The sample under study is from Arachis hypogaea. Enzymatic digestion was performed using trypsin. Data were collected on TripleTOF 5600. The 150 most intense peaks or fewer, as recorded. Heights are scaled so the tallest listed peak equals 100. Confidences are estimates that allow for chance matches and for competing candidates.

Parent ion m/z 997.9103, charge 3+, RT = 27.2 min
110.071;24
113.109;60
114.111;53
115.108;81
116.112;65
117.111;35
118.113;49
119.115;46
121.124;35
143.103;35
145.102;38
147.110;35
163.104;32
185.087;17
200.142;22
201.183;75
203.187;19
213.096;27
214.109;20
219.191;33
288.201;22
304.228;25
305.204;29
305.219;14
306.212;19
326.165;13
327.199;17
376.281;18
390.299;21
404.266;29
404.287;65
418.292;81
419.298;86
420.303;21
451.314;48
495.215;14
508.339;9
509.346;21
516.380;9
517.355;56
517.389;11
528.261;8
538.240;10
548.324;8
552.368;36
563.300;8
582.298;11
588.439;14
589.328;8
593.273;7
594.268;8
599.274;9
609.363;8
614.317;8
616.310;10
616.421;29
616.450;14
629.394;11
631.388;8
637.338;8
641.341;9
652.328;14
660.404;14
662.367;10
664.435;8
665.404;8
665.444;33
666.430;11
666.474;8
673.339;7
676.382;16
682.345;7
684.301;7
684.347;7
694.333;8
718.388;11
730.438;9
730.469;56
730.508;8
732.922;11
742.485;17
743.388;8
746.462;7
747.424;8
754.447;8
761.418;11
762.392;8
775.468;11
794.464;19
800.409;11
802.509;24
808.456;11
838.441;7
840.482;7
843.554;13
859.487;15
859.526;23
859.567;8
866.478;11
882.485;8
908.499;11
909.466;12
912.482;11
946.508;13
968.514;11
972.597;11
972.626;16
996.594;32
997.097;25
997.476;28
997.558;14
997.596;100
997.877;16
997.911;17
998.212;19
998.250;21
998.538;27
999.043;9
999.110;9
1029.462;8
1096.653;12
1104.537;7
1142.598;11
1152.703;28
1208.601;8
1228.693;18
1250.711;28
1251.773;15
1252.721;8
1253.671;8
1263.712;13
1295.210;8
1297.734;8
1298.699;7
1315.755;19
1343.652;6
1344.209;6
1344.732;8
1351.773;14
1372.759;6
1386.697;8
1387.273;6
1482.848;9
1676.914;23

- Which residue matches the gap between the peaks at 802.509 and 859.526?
  The difference is 57.017, which corresponds to glycine (G), residue mass 57.021.

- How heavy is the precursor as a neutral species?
  2990.709 Da [(m/z − 1.00728) × 3].

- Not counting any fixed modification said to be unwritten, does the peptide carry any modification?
  Affirmative: an iTRAQ 8-plex tag on the N-terminus and an iTRAQ 8-plex tag on K22.

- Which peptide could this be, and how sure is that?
  (itraq8)-VLVNIEQQSPDIAQGVHGHLTK(itraq8)
Reliability: secure, 99%

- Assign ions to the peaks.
  451.314  y1 +K(itraq8)
552.368  y2 +T
665.444  y3 +L
802.509  y4 +H
859.526  y5 +G
548.324  y7++ +VH
1351.773  y10 +AQG
676.382  y10++
732.922  y11++ +I
1676.914  y13 +PD
882.485  y14++ +S
946.508  y15++ +Q
404.287  b1 +(itraq8)-V
517.355  b2 +L
616.421  b3 +V
730.469  b4 +N
843.554  b5 +I
972.597  b6 +E
1228.693  b8 +QQ
1315.755  b9 +S
1263.712  y9-NH3
1297.734  b9-H2O
1298.699  b9-NH3
376.281  a1
588.439  a3
326.165  PDI internal
327.199  LVN internal
110.071  imm. H
113.109  reporter ion
114.111  reporter ion
115.108  reporter ion
116.112  reporter ion
117.111  reporter ion
118.113  reporter ion
119.115  reporter ion

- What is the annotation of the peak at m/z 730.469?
  The ion at m/z 730.469 is b4, corresponding to the first 4 residues (VLVN), charge 1+.

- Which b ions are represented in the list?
  b1, b2, b3, b4, b5, b6, b8 and b9.

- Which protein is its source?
  S-adenosylmethionine synthase (Ahy_A01g000520, A0A445EKE3), residues 94 to 115.